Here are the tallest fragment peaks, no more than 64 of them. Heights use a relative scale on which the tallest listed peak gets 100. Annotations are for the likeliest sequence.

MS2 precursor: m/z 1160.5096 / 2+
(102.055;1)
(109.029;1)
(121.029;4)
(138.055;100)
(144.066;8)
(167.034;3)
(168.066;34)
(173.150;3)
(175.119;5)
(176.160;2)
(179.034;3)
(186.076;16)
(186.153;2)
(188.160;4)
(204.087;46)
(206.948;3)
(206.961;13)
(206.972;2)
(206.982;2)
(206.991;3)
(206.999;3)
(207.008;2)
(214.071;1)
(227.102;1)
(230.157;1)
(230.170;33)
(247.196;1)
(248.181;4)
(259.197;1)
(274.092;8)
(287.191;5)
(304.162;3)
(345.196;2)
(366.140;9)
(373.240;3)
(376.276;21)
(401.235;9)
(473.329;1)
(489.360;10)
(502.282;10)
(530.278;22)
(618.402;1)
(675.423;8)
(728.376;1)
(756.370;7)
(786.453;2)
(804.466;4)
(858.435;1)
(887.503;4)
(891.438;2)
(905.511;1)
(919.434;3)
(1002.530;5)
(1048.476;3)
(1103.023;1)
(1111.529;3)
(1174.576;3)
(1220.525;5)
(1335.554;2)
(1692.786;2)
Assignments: 230.170 tag ion; 530.278 b3; 376.276 y1; 502.282 a3; 489.360 y2; 401.235 b2; 675.423 y4; 756.370 b5; 1220.525 b9; 1002.530 y7-H3PO4; 287.191 b1; 804.466 y5; 887.503 y6-H3PO4; 1174.576 y9-H3PO4; 919.434 b6; 373.240 a2; 1048.476 b7; 1111.529 p-H3PO4++; 1335.554 b10; 1692.786 y13-H3PO4; 891.438 a6; 786.453 y5-H2O; 618.402 y3; 259.197 a1; 728.376 a5; 102.055 immonium E
Peptide: [TMT6plex]-GNEPEYEGDDT[Phospho]EGELK[TMT6plex]
Reliability: fairly confident, 90%
PTMs: a TMT 6/10/11-plex tag on the N-terminus, phosphorylation on T11 and a TMT 6/10/11-plex tag on K16
Precursor error: -6.5 ppm
Share of listed intensity explained: 37%
Measured neutral mass: 2319.005 Da
Residues the ladder does not order: P4-E5, G8-D9

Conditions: Species: Homo sapiens. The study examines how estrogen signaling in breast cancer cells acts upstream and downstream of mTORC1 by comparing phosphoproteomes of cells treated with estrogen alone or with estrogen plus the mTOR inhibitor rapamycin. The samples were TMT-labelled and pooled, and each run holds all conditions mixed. Sample details: strain: MCF-7; material: cells; mixed conditions: estrogen; estrogen plus rapamycin. Acquisition was done on Q Exactive.